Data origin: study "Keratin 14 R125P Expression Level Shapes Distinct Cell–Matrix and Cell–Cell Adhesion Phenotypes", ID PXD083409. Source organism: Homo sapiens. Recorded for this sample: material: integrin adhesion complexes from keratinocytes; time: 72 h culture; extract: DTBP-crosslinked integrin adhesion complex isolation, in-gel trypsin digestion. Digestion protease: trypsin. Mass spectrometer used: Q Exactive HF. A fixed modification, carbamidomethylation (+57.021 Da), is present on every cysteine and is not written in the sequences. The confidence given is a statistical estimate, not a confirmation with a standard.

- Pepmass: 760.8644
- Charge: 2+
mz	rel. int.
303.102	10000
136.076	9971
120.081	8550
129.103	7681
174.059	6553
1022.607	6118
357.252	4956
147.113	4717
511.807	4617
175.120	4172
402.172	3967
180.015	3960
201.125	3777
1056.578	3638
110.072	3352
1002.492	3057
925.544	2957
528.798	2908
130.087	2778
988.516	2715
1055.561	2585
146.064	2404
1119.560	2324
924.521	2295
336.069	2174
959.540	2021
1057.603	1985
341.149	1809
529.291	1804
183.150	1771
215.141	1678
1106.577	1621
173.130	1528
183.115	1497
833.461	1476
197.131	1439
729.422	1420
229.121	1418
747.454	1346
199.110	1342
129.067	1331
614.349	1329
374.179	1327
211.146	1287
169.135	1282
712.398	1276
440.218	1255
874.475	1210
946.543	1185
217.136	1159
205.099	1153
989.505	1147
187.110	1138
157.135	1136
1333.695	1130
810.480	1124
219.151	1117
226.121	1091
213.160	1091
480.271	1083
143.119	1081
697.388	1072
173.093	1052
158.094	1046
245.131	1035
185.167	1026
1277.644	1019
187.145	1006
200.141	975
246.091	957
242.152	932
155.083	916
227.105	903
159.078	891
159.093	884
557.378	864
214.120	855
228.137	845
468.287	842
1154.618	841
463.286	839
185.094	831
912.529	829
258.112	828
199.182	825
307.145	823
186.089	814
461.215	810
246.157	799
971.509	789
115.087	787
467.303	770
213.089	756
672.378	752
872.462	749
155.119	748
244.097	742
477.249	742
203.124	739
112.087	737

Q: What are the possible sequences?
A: [Acetyl]-MEVMNLM[Oxidation]EQPIK (near certain)

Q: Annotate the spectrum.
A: b2 303.102 | y1-H2O 129.103 | b1 174.059 | y3 357.252 | y1 147.113 | b3 402.172 | y1-NH3 130.087 | y8 988.516 | y9-CH4SO 1055.561 | a1 146.064 | y9 1119.560 | y8-CH4SO 924.521 | y5 614.349 | a3 374.179 | y7 874.475 | y7-CH4SO 810.480 | y6-CH4SO 697.388 | y4-NH3 468.287 | y4-H2O 467.303

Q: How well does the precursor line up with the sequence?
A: Theory gives m/z 760.8615; the error is then +3.8 ppm.

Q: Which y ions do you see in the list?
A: y1, y3, y5, y7, y8 and y9.

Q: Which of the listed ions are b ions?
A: b1, b2 and b3.